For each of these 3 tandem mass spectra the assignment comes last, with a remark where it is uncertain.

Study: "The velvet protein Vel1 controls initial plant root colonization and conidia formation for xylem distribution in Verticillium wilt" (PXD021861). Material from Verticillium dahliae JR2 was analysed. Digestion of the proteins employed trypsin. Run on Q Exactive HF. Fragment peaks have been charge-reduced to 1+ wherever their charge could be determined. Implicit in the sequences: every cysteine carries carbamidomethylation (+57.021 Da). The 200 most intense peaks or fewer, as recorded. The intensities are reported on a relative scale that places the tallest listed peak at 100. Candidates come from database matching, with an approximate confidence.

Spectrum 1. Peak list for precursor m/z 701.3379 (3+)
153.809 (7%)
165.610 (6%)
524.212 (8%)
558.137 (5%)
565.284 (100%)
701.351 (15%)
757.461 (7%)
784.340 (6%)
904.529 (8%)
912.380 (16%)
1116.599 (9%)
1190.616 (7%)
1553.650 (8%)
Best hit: (-17.03)-QTHSSPYQPVGDFLSNVSR (0.60) or other (0.40)
Assigned peaks:
524.21	b5
784.34	b7
912.38	b8
1190.62	y11

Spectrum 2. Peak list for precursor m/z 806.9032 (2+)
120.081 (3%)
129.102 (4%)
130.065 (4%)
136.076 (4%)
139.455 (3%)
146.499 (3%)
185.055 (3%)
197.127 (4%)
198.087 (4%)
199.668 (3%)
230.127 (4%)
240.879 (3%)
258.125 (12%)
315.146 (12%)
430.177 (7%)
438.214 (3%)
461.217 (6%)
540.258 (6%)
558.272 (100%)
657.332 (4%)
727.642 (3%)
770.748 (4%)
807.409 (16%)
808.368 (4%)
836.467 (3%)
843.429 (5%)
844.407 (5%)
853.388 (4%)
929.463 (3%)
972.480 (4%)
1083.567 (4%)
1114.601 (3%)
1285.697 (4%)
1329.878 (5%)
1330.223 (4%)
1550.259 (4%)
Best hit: AWGIDNIWVPPGCK (0.90)
Assigned peaks:
129.10	y1-H2O
197.13	int(VP)
230.13	a2
258.13	b2
315.15	b3
461.22	y4
558.27	y5
657.33	y6
843.43	y7

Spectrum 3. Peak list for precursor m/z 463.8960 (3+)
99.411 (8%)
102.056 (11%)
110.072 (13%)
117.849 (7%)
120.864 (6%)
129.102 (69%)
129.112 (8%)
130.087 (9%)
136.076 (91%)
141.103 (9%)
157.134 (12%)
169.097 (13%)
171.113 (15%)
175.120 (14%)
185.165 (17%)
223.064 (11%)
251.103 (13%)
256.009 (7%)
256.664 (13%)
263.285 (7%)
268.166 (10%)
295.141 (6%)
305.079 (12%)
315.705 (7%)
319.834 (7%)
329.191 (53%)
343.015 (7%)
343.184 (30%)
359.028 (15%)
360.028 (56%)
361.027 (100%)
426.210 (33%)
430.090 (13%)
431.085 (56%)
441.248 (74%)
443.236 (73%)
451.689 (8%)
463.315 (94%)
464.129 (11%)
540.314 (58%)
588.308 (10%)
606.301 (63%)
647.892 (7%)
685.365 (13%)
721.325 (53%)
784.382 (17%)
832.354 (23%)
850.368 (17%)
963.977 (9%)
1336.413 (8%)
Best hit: SGKPAVEDYNGPR (0.99)
Assigned peaks:
102.06	imm. E
136.08	imm. Y
141.10	int(PA-CO)
169.10	int(PA)
171.11	int(AV)
175.12	y1
268.17	int(PAV)
295.14	y5-NH3 2+
329.19	y3
426.21	y4-NH3
441.25	b5
443.24	y4
540.31	b6
606.30	y5
721.33	y6
784.38	b8
832.35	y7-H2O
850.37	y7